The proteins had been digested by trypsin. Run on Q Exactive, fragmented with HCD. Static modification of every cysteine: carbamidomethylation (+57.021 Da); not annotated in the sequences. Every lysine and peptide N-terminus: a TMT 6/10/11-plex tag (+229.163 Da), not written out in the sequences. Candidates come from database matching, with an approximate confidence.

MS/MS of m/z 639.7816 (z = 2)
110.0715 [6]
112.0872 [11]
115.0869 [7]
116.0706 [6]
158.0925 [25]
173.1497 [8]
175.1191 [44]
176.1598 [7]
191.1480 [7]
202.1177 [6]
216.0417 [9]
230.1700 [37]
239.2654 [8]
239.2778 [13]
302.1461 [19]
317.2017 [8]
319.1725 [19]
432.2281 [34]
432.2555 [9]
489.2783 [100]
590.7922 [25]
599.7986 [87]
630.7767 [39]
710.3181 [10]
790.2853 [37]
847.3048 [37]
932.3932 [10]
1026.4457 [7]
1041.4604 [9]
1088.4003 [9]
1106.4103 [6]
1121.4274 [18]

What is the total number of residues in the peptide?
9 residues long.

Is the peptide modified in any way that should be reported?
Yes, the peptide bears phosphorylation on Y3.

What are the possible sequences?
- SDY(+79.97)DGIGSR (confidence 99%)

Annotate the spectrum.
112.0872 imm R-NH3
158.0925 y1-NH3
175.1191 y1
216.0417 imm Y(ph)
230.1700 intact tag
302.1461 y3-NH3
317.2017 b1
319.1725 y3
432.2281 b2
432.2555 y4
489.2783 y5
590.7922 precursor-H3PO4(2+)
630.7767 precursor-H2O(2+)
790.2853 b4
847.3048 b5

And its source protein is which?
ATP-dependent RNA helicase DDX3X (DDX3X, O00571), residues 102 to 110.

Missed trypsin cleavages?
Zero missed sites.

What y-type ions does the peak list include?
y1, y3, y4 and y5.

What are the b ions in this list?
b1, b2, b4 and b5.